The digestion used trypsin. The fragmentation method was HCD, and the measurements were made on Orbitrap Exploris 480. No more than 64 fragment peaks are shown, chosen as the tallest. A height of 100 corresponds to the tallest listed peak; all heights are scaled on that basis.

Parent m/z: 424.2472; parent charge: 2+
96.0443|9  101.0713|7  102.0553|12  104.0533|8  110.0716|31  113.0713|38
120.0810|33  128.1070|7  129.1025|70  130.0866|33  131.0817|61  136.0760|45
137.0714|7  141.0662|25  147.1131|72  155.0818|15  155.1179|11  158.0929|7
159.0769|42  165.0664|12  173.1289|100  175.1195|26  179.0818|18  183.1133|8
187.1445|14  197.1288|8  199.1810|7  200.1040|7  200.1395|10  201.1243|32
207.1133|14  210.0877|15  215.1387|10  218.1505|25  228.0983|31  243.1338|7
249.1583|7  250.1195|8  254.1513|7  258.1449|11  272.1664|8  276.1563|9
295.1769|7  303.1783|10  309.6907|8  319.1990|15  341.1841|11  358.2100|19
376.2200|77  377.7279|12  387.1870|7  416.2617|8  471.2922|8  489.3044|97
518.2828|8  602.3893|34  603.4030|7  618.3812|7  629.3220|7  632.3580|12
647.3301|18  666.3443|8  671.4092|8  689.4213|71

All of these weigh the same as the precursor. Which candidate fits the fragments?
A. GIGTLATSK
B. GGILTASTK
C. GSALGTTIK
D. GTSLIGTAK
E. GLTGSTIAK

D. The counts of b and y ions that match are 1 for A, 1 for B, 1 for C, 8 for D and 2 for E.

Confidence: 99%
Peaks accounted for: [(129.1025, "y1-H2O"), (130.0866, "y1-NH3"), (131.0817, "a2"), (141.0662, "b2-H2O"), (147.1131, "y1"), (159.0769, "b2"), (200.1395, "y2-H2O"), (201.1243, "y2-NH3"), (218.1505, "y2"), (228.0983, "b3-H2O"), (319.1990, "y3"), (341.1841, "b4-H2O"), (358.2100, "y4-H2O"), (376.2200, "y4"), (471.2922, "y5-H2O"), (489.3044, "y5"), (602.3893, "y6"), (671.4092, "y7-H2O"), (689.4213, "y7")]